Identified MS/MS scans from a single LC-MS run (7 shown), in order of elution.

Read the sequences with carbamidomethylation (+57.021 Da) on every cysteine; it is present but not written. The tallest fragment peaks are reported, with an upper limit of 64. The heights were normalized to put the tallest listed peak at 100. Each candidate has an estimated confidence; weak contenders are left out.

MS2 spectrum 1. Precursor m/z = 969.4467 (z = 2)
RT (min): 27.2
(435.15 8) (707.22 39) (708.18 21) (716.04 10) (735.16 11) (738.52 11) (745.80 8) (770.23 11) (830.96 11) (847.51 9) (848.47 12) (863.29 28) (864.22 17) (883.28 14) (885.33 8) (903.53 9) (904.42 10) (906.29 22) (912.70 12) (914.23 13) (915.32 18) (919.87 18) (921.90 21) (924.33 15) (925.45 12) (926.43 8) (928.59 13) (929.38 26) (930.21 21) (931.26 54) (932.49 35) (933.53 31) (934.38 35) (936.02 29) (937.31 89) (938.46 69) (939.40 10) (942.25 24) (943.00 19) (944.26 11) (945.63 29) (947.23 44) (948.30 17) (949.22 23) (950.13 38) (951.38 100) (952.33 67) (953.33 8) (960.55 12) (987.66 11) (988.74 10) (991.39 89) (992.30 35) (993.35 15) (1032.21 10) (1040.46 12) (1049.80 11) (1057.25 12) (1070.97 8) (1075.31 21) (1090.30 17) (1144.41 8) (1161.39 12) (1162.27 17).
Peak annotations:
435.15  y4
707.22  y8
863.29  y10 +GV
934.38  y11 +A
991.39  y12 +G
1090.30  y13 +V
1161.39  y14 +A
947.23  b9
1075.31  b11 +GA
1144.41  y14-NH3
929.38  b9-H2O
960.55  prec-H2O++
708.18  y8 13C
864.22  y10 13C
948.30  b9 13C
992.30  y12 13C
Match: M[+15.9949]VGENTEAVGAGVGGGTSSNK
Confidence: 0.90
Not ruled out: -
Share of listed intensity explained: 29% | Backbone bonds with an ion: 7 of 20 | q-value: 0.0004 | Observed mass: 1936.879 Da

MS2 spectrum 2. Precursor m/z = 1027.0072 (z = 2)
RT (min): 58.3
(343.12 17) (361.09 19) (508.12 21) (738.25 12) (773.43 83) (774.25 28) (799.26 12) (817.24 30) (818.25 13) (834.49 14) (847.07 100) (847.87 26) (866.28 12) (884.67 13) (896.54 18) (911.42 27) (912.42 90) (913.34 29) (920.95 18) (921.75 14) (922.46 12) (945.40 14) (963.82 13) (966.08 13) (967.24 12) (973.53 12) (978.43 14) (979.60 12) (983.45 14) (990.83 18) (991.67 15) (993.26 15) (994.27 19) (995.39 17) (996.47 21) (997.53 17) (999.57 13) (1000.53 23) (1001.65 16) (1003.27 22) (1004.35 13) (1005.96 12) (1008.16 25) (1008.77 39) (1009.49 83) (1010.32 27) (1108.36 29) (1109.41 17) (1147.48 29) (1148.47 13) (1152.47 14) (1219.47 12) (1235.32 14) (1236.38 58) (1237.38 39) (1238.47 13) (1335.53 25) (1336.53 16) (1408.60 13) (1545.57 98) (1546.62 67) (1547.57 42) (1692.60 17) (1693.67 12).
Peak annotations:
738.25  y6
866.28  y7 +Q
994.27  y8 +Q
1108.36  y9 +N
1236.38  y10 +Q
1335.53  y11 +V
1545.57  y13 +PL
773.43  y13++
1692.60  y14 +F
847.07  y14++
896.54  y15++ +V
361.09  b3 +CTV
508.12  b4 +F
817.24  b7 +PLV
945.40  b8 +Q
799.26  b7-H2O
818.25  b7 13C
1109.41  y9 13C
1237.38  y10 13C
1336.53  y11 13C
1546.62  y13 13C
1693.67  y14 13C
Match: CTVFPLVQNQQYEEVAK
Confidence: 0.99
Not ruled out: -
Share of listed intensity explained: 45% | Backbone bonds with an ion: 9 of 16 | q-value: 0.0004 | Observed mass: 2052.000 Da

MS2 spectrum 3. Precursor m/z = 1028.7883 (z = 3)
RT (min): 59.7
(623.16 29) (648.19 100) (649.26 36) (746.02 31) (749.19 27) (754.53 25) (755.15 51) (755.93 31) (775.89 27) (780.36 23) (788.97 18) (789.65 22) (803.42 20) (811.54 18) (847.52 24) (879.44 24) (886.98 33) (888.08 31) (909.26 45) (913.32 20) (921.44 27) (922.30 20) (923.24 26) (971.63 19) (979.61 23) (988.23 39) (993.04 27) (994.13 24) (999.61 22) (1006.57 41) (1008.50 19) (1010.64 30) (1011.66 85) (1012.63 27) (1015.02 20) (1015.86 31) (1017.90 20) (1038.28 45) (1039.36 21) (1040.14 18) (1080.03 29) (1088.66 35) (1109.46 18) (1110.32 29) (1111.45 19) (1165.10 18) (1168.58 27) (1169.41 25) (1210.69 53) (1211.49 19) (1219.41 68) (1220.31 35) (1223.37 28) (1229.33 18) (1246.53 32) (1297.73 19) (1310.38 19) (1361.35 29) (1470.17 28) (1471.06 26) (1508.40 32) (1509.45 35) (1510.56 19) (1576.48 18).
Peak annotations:
648.19  y6
749.19  y7 +T
909.26  y8 +C
1038.28  y9 +E
1109.46  y10 +A
1223.37  y11 +N
1310.38  y12 +S
1508.40  y14 +PT
755.15  y14++
913.32  b8
1576.48  b14
788.97  b14++
988.23  b18++
1088.66  b20++ +AE
1168.58  b21++ +C
1219.41  b22++ +T
1015.02  b19-H2O++
649.26  y6 13C
1039.36  y9 13C
1509.45  y14 13C
Match: ESDCPRPAIFAMSNPTSNAECTPADAFK
Confidence: 0.90
Not ruled out: -
Share of listed intensity explained: 37% | Backbone bonds with an ion: 9 of 27 | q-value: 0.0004 | Observed mass: 3083.343 Da

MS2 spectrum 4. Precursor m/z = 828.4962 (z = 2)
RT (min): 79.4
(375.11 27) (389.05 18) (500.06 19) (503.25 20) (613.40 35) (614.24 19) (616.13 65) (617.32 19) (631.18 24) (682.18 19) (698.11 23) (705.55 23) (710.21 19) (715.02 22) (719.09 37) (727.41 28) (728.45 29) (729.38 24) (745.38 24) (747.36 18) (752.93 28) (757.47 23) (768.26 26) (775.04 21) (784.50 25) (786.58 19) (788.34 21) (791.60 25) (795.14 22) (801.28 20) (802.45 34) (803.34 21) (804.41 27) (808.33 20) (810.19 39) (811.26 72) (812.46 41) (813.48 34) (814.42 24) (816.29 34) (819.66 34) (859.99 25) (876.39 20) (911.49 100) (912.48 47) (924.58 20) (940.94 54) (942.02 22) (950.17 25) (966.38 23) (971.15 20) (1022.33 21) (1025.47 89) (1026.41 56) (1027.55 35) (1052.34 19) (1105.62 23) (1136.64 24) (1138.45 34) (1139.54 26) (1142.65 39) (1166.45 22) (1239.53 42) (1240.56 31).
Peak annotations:
375.11  y3 +SIR
503.25  y4 +Q
616.13  y5 +L
911.49  y8 +PVV
1025.47  y9 +N
1138.45  y10 +I
1239.53  y11 +T
705.55  y13++ +GL
631.18  b6
745.38  b7 +N
500.06  b5-H2O
1022.33  b10-H2O
389.05  a4
819.66  prec-H2O++
617.32  y5 13C
912.48  y8 13C
1026.41  y9 13C
1139.54  y10 13C
1240.56  y11 13C
Match: VFGLTINPVVLQSIR
Confidence: 0.99
Not ruled out: -
Share of listed intensity explained: 37% | Backbone bonds with an ion: 8 of 14 | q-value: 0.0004 | Observed mass: 1654.978 Da

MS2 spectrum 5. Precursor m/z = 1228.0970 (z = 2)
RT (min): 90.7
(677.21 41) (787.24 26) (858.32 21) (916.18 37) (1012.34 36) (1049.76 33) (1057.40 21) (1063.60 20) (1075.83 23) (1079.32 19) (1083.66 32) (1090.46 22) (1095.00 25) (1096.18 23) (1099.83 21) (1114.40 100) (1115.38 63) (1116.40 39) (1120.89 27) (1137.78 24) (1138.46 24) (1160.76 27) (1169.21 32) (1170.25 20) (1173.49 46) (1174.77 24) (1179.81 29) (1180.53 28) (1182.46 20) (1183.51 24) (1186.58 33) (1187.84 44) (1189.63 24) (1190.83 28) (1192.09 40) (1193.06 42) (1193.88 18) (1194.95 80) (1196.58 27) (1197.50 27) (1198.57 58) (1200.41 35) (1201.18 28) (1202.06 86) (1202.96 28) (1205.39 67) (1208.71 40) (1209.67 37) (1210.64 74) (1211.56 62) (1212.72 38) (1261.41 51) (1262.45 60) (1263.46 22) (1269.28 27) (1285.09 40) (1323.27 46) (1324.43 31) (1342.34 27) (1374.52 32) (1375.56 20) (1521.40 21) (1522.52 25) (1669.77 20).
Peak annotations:
858.32  y8
1057.40  y10 +AQ
1114.40  y11 +G
1261.41  y12 +F
1374.52  y13 +L
1049.76  y19++
916.18  b8-H2O
787.24  y7 or b7
1115.38  y11 13C
1375.56  y13 13C
Match: EEVGEENFFLFGAQAEEIAGLR
Confidence: 0.90
Not ruled out: -
Share of listed intensity explained: 18% | Backbone bonds with an ion: 6 of 21 | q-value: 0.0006 | Observed mass: 2454.179 Da

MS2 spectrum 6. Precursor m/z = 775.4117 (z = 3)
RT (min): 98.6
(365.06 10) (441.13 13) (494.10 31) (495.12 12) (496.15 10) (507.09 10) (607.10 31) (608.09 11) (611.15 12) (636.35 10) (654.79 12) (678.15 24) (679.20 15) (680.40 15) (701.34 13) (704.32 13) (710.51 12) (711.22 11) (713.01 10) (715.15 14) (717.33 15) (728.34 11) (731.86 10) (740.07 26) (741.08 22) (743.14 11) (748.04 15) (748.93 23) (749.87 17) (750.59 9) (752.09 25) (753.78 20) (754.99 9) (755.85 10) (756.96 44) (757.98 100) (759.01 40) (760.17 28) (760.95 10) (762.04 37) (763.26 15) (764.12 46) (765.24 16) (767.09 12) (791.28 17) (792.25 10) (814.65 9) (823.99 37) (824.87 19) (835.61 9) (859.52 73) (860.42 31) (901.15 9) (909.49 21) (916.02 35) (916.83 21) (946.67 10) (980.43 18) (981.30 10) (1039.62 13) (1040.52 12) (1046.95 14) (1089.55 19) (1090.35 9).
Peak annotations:
365.06  y3 +MSK
494.10  y4 +E
607.10  y5 +L
678.15  y6 +A
791.28  y7 +I
909.49  y19++
1039.62  y21++ +FL
507.09  b4
823.99  b17++
859.52  b18++ +A
916.02  b19++ +L
980.43  b20++ +E
1089.55  b22++ or y22++
495.12  y4 13C
608.09  y5 13C
792.25  y7 13C
Match: FVFLGAGEAGTGIAELIALEMSK
Confidence: 0.90
Not ruled out: -
Share of listed intensity explained: 30% | Backbone bonds with an ion: 7 of 22 | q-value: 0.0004 | Observed mass: 2323.213 Da

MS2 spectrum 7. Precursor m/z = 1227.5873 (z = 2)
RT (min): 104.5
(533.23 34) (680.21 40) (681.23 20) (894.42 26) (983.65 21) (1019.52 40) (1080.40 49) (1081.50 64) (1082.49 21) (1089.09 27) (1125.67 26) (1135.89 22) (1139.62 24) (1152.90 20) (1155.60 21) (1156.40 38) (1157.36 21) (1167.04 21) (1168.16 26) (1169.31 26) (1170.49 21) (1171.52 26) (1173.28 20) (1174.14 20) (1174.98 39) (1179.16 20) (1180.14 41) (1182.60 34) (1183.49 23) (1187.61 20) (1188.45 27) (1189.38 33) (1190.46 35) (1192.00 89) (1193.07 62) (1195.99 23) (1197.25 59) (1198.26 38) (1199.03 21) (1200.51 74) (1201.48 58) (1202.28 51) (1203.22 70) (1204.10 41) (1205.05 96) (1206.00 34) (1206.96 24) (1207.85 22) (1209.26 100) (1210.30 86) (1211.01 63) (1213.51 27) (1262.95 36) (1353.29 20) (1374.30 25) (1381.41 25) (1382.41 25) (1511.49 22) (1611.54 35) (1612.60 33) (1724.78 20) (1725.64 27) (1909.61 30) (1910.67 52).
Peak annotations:
533.23  y5
680.21  y6 +F
894.42  y8 +TL
1080.40  y10 +GE
1381.41  y12 +DW
1611.54  y14 +TE
1724.78  y15 +L
1909.61  y17 +GQ
1188.45  b11
1374.30  b12 +W
681.23  y6 13C
1382.41  y12 13C
1612.60  y14 13C
Match: CDGVIGQLTEDWGETLFSALSR
Confidence: 0.90
Not ruled out: -
Share of listed intensity explained: 17% | Backbone bonds with an ion: 9 of 21 | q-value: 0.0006 | Observed mass: 2453.160 Da

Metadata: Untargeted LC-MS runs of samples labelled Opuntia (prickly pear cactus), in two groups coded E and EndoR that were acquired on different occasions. The enzyme used for digestion was trypsin. The fragments were produced by CID. Fragments were measured at unit resolution, so match them within 0.5 m/z.